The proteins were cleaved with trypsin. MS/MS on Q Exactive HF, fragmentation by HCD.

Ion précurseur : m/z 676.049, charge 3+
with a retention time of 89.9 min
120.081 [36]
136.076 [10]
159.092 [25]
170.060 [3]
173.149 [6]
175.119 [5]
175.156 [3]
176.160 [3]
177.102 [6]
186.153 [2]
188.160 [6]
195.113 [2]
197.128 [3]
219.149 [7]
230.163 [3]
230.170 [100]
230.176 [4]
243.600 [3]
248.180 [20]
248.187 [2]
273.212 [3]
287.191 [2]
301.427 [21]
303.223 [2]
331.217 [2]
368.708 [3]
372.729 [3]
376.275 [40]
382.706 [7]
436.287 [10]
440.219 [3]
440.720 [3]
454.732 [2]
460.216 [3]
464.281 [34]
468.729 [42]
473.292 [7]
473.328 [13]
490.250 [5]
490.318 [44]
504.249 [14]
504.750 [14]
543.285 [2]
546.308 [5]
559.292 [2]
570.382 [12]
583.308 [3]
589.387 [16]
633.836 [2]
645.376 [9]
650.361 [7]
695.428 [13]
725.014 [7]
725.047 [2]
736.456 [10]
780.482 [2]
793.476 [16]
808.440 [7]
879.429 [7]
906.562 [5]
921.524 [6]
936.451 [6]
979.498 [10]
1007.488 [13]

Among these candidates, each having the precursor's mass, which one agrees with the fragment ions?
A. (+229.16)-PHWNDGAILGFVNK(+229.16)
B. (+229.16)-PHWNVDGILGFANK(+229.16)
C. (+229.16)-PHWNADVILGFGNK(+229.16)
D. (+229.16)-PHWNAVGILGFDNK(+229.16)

A, that is, (+229.16)-PHWNDGAILGFVNK(+229.16).

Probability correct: 0.99
What each peak is: 120.081 -> imm F; 159.092 -> imm W; 230.170 -> whole tag; 376.275 -> y1; 382.706 -> b4++; 436.287 -> a2; 440.219 -> b5++; 440.720 -> b5++ 13C; 460.216 -> b6-NH3++; 464.281 -> b2; 468.729 -> b6++; 473.292 -> y2-NH3; 490.318 -> y2; 504.249 -> b7++; 504.750 -> b7++ 13C; 589.387 -> y3; 650.361 -> b3; 736.456 -> y4; 793.476 -> y5; 879.429 -> b5; 906.562 -> y6; 936.451 -> b6; 979.498 -> a7; 1007.488 -> b7